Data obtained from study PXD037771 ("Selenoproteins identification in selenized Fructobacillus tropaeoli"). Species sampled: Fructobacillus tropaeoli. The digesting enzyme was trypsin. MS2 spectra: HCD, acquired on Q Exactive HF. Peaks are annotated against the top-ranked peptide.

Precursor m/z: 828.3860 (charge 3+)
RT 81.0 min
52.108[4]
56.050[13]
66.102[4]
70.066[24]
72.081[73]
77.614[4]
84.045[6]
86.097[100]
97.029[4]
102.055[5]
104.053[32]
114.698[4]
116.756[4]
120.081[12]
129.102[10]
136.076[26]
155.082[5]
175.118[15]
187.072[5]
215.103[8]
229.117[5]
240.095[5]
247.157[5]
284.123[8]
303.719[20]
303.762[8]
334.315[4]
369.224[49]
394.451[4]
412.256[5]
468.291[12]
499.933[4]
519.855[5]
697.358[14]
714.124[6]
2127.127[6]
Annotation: y1 (175.118), y3 (369.224), y4 (468.291), y7 (697.358), b2 (215.103), int AD (187.072), int ID (229.117), int DPA (284.123), immonium P (70.066), immonium V (72.081), immonium E-H2O (84.045), immonium L/I (86.097), immonium E (102.055), immonium M (104.053)
Possible sequences:
1. VDPADAEEADAVIDMLMGGDVPPR (low, 60%)